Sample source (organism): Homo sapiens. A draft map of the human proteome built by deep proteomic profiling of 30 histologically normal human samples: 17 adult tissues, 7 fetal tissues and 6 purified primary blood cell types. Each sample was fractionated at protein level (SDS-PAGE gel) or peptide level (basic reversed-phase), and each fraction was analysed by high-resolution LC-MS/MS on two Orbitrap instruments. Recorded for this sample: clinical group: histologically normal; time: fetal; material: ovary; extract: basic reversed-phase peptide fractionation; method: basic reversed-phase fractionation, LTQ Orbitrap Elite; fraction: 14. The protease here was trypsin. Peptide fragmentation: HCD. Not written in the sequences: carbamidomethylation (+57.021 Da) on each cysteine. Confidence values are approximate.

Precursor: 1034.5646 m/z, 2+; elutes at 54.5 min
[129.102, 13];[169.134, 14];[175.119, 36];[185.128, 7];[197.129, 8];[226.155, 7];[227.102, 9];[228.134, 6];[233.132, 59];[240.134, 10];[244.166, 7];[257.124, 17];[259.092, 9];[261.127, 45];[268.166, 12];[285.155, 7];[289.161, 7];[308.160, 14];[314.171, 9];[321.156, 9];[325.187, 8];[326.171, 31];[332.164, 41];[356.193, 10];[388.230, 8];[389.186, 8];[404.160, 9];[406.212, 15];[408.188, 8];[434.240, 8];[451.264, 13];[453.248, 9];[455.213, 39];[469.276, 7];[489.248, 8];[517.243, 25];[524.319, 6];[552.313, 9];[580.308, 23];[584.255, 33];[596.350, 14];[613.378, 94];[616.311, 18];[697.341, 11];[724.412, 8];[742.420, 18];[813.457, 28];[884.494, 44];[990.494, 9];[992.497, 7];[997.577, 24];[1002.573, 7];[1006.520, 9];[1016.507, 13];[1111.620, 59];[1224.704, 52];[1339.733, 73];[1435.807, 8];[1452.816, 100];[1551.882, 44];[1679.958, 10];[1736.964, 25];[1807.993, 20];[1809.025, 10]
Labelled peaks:
175.12,y1 +R
289.16,y2 +N
388.23,y3 +V
613.38,y5 +PK
742.42,y6 +E
813.46,y7 +A
884.49,y8 +A
997.58,y9 +L
1111.62,y10 +N
1224.70,y11 +I
1339.73,y12 +D
1452.82,y13 +L
1551.88,y14 +V
1736.96,y16 +GQ
1807.99,y17 +A
261.13,b2 +M(ox)I
332.16,b3 +A
389.19,b4 +G
517.24,b5 +Q
616.31,b6 +V
596.35,y5-NH3
724.41,y6-H2O
197.13,b2-CH4SO
268.17,b3-CH4SO
325.19,b4-CH4SO
453.25,b5-CH4SO
552.31,b6-CH4SO
233.13,a2
489.25,a5
185.13,internal IA
226.16,internal PK
227.10,internal EP
228.13,internal QV
257.12,internal AGQ
285.16,internal GQV
356.19,internal AGQV
Peptide matches: {"M(ox)IAGQVLDINLAAEPKVNR": "firm, 99%"}
Calculated monoisotopic mass: 2067.1147 Da
Share of listed intensity explained: 73%
Cleavages seen: 16 of 18
Precursor neutral mass: 2067.115 Da
Order not fixed by the main ion series: M1-I2, P15-K16